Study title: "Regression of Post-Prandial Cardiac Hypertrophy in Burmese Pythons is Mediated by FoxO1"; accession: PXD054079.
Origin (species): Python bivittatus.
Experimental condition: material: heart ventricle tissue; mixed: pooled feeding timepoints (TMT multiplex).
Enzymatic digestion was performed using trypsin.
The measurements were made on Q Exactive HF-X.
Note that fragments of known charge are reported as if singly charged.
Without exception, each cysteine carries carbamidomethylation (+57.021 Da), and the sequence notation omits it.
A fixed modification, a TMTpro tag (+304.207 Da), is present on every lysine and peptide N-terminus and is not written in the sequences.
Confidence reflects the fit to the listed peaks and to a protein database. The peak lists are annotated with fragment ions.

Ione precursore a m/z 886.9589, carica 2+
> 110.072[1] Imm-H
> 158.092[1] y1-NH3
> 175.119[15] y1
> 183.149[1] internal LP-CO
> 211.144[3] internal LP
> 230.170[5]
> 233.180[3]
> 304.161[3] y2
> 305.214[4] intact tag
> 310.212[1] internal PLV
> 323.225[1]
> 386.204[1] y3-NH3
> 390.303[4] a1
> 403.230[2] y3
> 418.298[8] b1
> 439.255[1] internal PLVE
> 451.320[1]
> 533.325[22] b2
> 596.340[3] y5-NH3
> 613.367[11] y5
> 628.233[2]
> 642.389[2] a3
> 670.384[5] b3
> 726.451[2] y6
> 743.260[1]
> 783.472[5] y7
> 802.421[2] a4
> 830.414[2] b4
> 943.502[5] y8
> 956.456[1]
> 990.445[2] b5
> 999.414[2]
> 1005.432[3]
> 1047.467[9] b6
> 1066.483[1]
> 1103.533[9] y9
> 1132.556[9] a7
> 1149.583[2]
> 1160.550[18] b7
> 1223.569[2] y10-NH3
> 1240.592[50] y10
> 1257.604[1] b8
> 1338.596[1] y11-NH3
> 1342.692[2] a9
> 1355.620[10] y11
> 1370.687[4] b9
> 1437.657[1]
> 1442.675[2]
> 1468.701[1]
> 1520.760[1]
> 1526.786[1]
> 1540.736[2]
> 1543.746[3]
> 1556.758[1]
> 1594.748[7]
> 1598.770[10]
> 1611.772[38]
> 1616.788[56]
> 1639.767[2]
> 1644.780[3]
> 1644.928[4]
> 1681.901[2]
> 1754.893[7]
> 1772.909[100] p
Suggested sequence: LDHCCGLPLVER
Reliability: secure
Mods: only the fixed ones
Formula: C69[13C]7H126N20[15N]2O22S2
Calculated monoisotopic mass: 1771.9034 Da
Mass error: -0.1 ppm
Bond coverage: 11 of 11
From protein: Serum albumin B-like (LOC112542815, A0A9F5J8J5)
Protein positions: 26-37
Precursor neutral mass: 1771.903 Da